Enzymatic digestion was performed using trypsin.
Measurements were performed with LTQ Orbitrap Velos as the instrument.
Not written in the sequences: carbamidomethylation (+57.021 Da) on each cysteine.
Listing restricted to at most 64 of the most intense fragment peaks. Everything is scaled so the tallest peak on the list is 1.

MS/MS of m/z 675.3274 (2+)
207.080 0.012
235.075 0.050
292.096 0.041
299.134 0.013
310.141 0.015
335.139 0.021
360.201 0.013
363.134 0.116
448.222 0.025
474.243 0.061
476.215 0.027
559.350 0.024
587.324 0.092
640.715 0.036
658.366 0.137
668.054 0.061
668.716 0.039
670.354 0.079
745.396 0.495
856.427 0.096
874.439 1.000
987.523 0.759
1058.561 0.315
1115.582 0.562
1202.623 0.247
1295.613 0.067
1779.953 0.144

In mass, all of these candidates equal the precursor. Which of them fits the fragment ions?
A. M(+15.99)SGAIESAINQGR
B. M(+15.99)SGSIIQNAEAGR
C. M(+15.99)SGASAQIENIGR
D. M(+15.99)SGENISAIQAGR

Answer: A

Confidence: secure
Peak assignments: 874.44 is y8 | 987.52 is y9 | 1115.58 is y11 | 745.40 is y7 | 1058.56 is y10 | 1202.62 is y12 | 658.37 is y6 | 363.13 is b4 | 856.43 is y8-H2O | 587.32 is y5 | 474.24 is y4 | 235.08 is b2 | 292.10 is b3 | 476.22 is b5 | 448.22 is a5 | 335.14 is a4 | 360.20 is y3 | 299.13 is b4-CH4SO | 207.08 is a2